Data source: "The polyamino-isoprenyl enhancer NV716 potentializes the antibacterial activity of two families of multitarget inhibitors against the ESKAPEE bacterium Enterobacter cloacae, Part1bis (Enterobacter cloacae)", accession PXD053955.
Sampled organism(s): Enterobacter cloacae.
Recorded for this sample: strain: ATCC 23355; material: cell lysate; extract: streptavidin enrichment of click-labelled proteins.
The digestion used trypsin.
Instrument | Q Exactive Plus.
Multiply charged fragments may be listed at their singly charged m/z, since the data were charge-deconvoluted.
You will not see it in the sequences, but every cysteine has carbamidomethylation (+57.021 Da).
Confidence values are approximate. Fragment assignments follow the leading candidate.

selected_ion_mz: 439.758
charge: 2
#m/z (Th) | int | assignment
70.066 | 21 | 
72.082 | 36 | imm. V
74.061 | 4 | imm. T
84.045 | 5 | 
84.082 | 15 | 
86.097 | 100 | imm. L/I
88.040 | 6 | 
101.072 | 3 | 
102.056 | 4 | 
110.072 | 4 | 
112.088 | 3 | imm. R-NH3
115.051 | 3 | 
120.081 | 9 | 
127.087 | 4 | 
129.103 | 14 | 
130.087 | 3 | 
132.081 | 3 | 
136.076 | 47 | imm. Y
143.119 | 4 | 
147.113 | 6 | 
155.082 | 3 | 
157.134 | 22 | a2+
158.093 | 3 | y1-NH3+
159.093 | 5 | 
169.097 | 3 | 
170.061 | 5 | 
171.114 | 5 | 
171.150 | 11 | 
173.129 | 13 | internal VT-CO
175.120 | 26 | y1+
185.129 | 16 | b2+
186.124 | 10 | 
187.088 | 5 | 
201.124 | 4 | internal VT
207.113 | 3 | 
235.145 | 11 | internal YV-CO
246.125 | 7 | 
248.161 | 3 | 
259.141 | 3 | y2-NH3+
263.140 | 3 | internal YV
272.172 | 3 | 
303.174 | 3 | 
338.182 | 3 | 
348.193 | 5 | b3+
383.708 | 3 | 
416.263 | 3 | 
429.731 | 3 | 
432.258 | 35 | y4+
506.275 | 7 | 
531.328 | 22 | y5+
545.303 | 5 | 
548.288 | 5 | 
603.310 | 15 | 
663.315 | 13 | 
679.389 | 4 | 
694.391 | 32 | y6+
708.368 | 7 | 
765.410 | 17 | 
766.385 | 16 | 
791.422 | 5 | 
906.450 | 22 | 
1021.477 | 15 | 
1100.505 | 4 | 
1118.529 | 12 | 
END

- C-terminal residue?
  Arginine, R.

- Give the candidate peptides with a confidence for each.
  1) LAYVGVTR, probability 0.99

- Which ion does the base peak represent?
  The ion imm. L/I accounts for m/z 86.097: the immonium ion of leucine or isoleucine.

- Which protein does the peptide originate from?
  DNA helicase II (TUM16652_13720, A0ABD0BRY8), residues 608 to 615; the same sequence is also encoded elsewhere (other genes: 7).

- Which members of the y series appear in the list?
  y1, y4, y5 and y6.